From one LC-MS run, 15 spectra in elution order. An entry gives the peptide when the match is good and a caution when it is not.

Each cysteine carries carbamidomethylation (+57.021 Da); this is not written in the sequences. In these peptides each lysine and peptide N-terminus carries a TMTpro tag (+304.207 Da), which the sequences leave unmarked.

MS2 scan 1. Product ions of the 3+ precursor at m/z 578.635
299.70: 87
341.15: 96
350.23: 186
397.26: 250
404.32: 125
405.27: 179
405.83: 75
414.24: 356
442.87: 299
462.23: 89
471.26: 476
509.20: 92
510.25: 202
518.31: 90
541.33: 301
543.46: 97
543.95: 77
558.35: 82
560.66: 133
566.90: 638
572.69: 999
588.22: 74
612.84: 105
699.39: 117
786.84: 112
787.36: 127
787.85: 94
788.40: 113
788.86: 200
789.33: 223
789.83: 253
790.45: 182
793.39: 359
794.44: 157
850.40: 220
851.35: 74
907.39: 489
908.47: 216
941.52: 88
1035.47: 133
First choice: VHGTQGGPGEAYTR (confidence 99%)
Annotated peaks: 572.69 parent-18(3+) | 907.39 y9 | 471.26 b7(2+) | 793.39 y7 | 414.24 b5(2+) | 541.33 b2 | 442.87 b6(2+) | 397.26 y7(2+) | 850.40 y8 | 908.47 y9+i | 510.25 y4 | 350.23 b4(2+) | 794.44 y7+i | 1035.47 y10 | 404.32 b1 | 699.39 b4 | 612.84 b10(2+) | 509.20 y10-18(2+) | 518.31 y10(2+) | 462.23 b7-18(2+) | 941.52 b7 | 299.70 b3(2+) | 851.35 y8+i | 588.22 y12-18(2+)

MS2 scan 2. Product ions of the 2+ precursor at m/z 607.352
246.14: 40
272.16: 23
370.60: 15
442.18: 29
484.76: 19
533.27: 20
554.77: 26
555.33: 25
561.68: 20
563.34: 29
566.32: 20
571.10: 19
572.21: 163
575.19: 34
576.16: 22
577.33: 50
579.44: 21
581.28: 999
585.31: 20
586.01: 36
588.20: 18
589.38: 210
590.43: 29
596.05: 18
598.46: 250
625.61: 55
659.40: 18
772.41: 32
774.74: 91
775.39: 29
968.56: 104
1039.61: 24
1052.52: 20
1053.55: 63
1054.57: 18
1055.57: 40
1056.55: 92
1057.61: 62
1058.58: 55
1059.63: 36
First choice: HLANVEAR (confidence 99%)
Annotated peaks: 968.56 b6 | 246.14 y2 | 772.41 y7 | 442.18 b1 | 555.33 b2 | 1039.61 b7

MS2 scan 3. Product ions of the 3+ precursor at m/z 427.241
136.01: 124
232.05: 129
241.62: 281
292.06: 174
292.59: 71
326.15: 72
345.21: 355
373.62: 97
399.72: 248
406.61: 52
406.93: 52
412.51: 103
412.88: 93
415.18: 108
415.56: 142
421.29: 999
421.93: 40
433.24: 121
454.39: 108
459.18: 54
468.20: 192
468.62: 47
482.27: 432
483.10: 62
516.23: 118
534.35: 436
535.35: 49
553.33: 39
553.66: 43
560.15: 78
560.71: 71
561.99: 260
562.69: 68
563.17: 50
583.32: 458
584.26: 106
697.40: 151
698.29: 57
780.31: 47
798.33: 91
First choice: QTYTHLGR (confidence 99%)
Annotated peaks: 421.29 parent-18(3+) | 583.32 y5 | 534.35 b2 | 482.27 y4 | 345.21 y3 | 241.62 y4(2+) | 399.72 b4(2+) | 468.20 b5(2+) | 292.06 y5(2+) | 697.40 b3 | 232.05 y2 | 136.01 Y immonium | 433.24 b1 | 415.18 y7-18(2+) | 584.26 y5+i | 373.62 y6(2+) | 798.33 b4 | 483.10 y4+i | 698.29 b3+i | 535.35 b2+i | 780.31 b4-18 | 553.33 b7(2+)

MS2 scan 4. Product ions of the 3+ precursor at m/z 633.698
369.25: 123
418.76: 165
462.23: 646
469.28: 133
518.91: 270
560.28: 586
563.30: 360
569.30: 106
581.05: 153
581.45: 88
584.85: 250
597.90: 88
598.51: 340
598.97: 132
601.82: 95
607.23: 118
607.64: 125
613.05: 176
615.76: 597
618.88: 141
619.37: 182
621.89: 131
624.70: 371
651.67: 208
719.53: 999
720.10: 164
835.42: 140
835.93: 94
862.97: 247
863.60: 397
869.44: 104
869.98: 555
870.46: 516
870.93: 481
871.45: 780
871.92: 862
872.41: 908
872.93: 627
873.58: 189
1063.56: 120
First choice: KVTVTGQDGTER (confidence 99%)
Annotated peaks: 719.53 b8(2+) | 462.23 y4 | 518.91 b4(2+) | 862.97 b11(2+) | 418.76 b2(2+) | 469.28 b3(2+) | 369.25 b1(2+) | 1063.56 y10 | 569.30 b5(2+) | 597.90 b6(2+)

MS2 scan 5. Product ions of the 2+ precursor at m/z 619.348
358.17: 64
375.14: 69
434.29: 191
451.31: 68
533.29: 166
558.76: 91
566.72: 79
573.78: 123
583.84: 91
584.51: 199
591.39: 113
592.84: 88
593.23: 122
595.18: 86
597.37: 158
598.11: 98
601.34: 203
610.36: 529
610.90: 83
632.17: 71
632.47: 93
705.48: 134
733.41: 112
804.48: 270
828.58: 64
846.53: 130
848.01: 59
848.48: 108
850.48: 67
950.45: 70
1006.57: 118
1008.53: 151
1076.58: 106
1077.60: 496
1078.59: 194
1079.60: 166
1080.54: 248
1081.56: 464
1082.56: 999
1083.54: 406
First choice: EVVTLCGR (confidence 99%)
Annotated peaks: 610.36 parent-18(2+) | 804.48 y7 | 434.29 b1 | 533.29 b2 | 705.48 y6 or a4 | 846.53 b5 | 1006.57 b6 | 733.41 b4 | 632.47 b3 | 375.14 y3-17 | 828.58 b5-18

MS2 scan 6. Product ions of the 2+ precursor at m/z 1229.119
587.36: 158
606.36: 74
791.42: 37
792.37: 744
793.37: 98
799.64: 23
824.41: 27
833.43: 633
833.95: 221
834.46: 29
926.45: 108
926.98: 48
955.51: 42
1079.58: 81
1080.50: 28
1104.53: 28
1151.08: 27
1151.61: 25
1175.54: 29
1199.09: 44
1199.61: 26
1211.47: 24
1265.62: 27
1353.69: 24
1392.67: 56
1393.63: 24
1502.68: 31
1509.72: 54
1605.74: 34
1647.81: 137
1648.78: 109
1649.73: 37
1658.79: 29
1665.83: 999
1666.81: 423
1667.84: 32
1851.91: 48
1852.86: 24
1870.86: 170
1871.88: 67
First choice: WDADPSQAPTERPDLAEVR (confidence 90%)
Annotated peaks: 1665.83 y15 | 792.37 b4 | 833.43 y15(2+) | 1666.81 y15+i | 1870.86 b14 | 587.36 y5 | 1647.81 y15-18 | 926.45 y17(2+) | 793.37 b4+i | 606.36 b2 | 1871.88 b14+i | 1851.91 y17 | 955.51 y8 | 1502.68 b11 | 1175.54 b8 | 1658.79 b12 | 1104.53 b7 | 1265.62 y11-17 | 824.41 y15-18(2+) | 1353.69 y12

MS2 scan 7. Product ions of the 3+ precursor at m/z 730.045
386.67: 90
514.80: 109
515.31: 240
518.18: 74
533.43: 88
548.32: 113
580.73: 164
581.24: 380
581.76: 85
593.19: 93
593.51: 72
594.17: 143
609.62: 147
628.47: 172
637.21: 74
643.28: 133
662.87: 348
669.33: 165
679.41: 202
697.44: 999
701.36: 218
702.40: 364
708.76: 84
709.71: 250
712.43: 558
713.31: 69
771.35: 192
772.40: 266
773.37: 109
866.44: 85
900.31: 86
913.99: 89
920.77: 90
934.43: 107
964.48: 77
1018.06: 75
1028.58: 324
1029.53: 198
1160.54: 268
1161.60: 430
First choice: DLPAAQQPEYPDAEALR (confidence 90%)
Annotated peaks: 581.24 y10(2+) | 1028.58 b7 | 1160.54 y10 | 772.40 b5 | 709.71 b10(2+) | 515.31 b2-18 | 701.36 b4 | 1029.53 b7+i | 771.35 y7 | 773.37 b5+i | 514.80 b7(2+) | 934.43 y8 | 386.67 b5(2+) or y7(2+) | 533.43 b2 | 708.76 y12(2+)

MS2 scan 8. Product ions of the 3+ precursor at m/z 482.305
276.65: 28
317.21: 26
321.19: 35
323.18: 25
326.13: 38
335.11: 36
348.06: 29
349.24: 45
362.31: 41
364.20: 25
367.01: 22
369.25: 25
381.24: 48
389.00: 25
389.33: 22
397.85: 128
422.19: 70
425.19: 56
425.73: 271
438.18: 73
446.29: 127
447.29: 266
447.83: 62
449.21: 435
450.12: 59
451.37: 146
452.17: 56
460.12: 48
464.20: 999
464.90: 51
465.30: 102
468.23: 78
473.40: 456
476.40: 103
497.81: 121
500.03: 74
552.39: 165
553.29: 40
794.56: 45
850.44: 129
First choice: VYVGAVTK (confidence 90%)
Annotated peaks: 447.29 b6(2+) | 552.39 y2 | 451.37 y1 | 397.85 b5(2+) | 497.81 b7(2+) | 476.40 parent-18(3+) | 794.56 b5 | 553.29 y2+i

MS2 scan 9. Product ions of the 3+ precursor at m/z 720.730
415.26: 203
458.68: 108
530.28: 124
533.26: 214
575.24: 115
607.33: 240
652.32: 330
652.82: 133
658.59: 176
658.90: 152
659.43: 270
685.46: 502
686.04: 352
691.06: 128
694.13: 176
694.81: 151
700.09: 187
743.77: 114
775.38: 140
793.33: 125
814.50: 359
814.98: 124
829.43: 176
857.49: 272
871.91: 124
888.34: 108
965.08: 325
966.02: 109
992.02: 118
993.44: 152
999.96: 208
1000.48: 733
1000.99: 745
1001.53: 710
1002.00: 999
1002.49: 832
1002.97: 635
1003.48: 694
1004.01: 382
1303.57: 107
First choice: RAEPVPGTCLTVTLEGR (confidence 90%)
Annotated peaks: 652.32 y12(2+) | 965.08 b15(2+) | 857.49 b5 | 829.43 a5 | 993.44 b16(2+) or b7-18 | 775.38 y7 | 793.33 b12(2+) | 814.98 y15(2+) | 575.24 y5 | 743.77 b11(2+) | 888.34 y8 | 1303.57 y12

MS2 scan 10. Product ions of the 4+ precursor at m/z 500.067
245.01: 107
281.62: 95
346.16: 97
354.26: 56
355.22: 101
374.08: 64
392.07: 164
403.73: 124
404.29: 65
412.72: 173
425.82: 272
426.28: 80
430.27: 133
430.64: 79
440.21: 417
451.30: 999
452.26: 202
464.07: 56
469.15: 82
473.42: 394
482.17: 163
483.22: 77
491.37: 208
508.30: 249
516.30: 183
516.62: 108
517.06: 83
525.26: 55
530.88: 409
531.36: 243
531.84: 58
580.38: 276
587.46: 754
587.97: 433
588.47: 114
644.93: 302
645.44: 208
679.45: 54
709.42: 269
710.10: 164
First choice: KLPLIDEEK (confidence 99%)
Annotated peaks: 451.30 y1 | 587.46 b5(2+) | 530.88 b4(2+) | 644.93 b6(2+) | 580.38 y2 | 425.82 b2(2+) | 709.42 y3 or b7(2+) | 452.26 y1+i | 412.72 y4(2+) | 355.22 y3(2+) | 469.15 y5(2+)

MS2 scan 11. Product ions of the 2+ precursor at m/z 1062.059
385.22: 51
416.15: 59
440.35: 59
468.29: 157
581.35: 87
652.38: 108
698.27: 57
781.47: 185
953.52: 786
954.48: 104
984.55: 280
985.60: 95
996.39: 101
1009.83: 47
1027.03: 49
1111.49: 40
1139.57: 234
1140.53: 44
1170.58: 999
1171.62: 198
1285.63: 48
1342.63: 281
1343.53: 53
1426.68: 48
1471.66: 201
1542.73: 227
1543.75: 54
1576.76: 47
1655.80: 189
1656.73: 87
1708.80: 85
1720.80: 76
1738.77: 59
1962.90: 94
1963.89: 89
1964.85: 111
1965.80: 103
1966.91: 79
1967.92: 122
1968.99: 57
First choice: YLAEGDWPSASASVPLR (confidence 99%)
Annotated peaks: 1170.58 y11 | 953.52 b6 | 1342.63 y13 | 984.55 y10 | 1139.57 b7 | 1542.73 y15 | 1471.66 y14 | 1171.62 y11+i | 1655.80 y16 | 781.47 b4 | 468.29 b1 | 652.38 b3 | 954.48 b6+i | 985.60 y10+i | 581.35 b2 | 1656.73 y16+i | 1720.80 b14-18 | 1738.77 b14 | 440.35 a1 | 1543.75 y15+i | 1343.53 y13+i | 385.22 y3 | 1285.63 y12 | 1140.53 b7+i | 1111.49 a7

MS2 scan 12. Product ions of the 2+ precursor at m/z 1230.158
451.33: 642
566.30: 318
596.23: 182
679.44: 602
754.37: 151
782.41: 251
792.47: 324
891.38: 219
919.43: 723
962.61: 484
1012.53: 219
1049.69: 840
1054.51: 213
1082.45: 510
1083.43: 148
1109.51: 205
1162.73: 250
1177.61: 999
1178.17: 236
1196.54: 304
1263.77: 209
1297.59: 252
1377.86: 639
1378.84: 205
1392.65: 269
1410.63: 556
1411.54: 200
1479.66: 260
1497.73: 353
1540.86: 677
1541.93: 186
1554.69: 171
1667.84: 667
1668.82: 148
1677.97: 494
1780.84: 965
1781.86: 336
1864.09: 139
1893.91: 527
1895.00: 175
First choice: MCWHYNTLSGLILDK (confidence 99%)
Annotated peaks: 1780.84 b12 | 1049.69 y7 | 919.43 b4 | 1540.86 y11 | 1667.84 b11 | 451.33 y1 | 1377.86 y10 | 679.44 y3 | 1410.63 b8 | 1893.91 b13 | 1082.45 b5 | 1677.97 y12 | 962.61 y6 | 1497.73 b9 | 1781.86 b12+i | 792.47 y4 | 566.30 y2 | 1196.54 b6 | 1392.65 b8-18 | 1479.66 b9-18 | 1297.59 b7 | 782.41 b3 | 1162.73 y8 | 891.38 a4 | 1012.53 y14(2+) | 1054.51 a5 | 1263.77 y9 | 1378.84 y10+i | 1411.54 b8+i | 1541.93 y11+i | 596.23 b2 | 1895.00 b13+i | 1554.69 b10 | 754.37 a3 | 1083.43 b5+i | 1668.82 b11+i | 1864.09 y13

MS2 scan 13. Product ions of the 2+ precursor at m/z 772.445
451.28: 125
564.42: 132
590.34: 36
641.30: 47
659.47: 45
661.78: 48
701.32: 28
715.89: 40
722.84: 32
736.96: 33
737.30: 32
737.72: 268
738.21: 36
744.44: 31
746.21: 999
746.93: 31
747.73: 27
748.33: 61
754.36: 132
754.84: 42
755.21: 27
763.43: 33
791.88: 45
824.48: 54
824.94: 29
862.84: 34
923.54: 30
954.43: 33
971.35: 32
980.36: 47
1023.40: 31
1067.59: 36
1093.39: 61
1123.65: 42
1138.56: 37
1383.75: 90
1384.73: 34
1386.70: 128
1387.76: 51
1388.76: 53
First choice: TALSFVAEVFR (confidence 90%)
Annotated peaks: 824.48 b5 | 659.47 b4-18 | 1123.65 b8 | 1138.56 y10 | 1067.59 y9 | 590.34 b3 | 954.43 y8 | 763.43 parent-18(2+) | 923.54 b6

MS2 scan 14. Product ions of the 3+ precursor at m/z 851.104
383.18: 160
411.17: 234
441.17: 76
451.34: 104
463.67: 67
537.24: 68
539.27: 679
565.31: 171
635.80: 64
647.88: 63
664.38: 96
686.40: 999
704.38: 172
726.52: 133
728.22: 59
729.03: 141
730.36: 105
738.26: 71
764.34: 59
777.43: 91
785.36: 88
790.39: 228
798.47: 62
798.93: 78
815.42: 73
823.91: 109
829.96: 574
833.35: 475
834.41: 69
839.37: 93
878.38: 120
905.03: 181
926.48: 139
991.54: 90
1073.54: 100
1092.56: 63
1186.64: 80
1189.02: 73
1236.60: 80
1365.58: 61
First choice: FLVM[Oxidation]DFLEGSTLNSFFAHR (confidence 99%)
Annotated peaks: 686.40 b9(2+) | 565.31 b2 | 383.18 y3 | 926.48 b5 | 878.38 y7 | 730.36 b10(2+) | 1073.54 b6 | 664.38 b3 | 991.54 y8 | 1186.64 b7 | 1236.60 y11 | 1189.02 b18(2+) | 1092.56 y9 | 1365.58 y12 | 764.34 y6

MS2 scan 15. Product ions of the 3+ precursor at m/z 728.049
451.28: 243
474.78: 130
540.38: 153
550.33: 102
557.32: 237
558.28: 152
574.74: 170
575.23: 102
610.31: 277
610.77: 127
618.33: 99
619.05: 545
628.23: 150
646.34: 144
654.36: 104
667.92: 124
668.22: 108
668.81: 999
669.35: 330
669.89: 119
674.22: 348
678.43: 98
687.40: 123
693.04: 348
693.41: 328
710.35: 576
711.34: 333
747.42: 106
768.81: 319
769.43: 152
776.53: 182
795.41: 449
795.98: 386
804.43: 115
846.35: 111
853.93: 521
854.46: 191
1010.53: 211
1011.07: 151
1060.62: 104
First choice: TTVNDLMSAVVTAVQNAGS (confidence 60%)
Annotated peaks: 668.81 b10(2+) | 853.93 b14(2+) | 795.41 b13-18(2+) | 768.81 b12(2+) | 610.31 b9-18(2+) | 557.32 y6-18 | 1010.53 b17(2+) | 628.23 y7-18 | 646.34 y7 | 804.43 b13(2+) | 846.35 y9 | 747.42 y8 | 575.23 y6

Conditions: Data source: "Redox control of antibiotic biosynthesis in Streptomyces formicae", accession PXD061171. The origin of the sample is Streptomyces formicae. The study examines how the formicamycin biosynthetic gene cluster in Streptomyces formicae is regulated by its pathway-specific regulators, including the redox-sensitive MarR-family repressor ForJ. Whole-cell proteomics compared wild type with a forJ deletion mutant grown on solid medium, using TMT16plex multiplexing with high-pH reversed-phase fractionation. Biomass from SFM agar (5 days, cellophane) lysed in SDS, chloroform/methanol precipitation, trypsin digestion in SDC, TMT16plex labelling, pooled, high-pH reversed-phase fractionation, LC-MS/MS on Orbitrap Eclipse. Experimental condition: material: whole-cell biomass; medium: SFM agar; time: 5 days growth. Proteins were cut into peptides with trypsin. Fragmentation was carried out by CID, with Orbitrap Eclipse as the instrument. Low-resolution MS/MS; allow 0.5 m/z on fragment masses.